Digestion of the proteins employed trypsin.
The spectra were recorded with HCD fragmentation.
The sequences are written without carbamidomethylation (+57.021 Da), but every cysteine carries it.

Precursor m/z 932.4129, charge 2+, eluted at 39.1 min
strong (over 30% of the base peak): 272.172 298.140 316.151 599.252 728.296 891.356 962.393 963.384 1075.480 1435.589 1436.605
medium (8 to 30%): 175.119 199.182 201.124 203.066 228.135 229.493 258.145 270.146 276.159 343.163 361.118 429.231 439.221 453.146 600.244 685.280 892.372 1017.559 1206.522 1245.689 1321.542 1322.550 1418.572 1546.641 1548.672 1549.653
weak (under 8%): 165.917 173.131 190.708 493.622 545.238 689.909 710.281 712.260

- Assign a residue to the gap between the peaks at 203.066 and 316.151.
  Gap 113.085: leucine or isoleucine (L/I), residue mass 113.084.

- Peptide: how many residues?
  15 residues long.

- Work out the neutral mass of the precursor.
  Multiplying (m/z − 1.00728) by 2 gives a neutral mass of 1862.811 Da.

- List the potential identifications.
  DSLLNDMLAYECYEK (high)

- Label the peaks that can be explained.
  298.140 → b3-H2O
962.393 → y7
891.356 → y6
316.151 → b3
599.252 → y4
1435.589 → y11
1075.480 → y8
728.296 → y5
1206.522 → y9
1322.550 → y10 isotope
1321.542 → y10
439.221 → y3
343.163 → internal-LND
203.066 → b2
453.146 → internal-YEC
276.159 → y2
1548.672 → y12
258.145 → y2-H2O
361.118 → internal-NDM
201.124 → internal-SL
429.231 → b4
1418.572 → y11-NH3
228.135 → internal-LN
710.281 → y5-H2O
173.131 → internal-SL-CO

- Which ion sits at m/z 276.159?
  The peak at m/z 276.159 comes from y2, that is, the last 2 residues (EK), charge 1+.

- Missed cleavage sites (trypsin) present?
  None.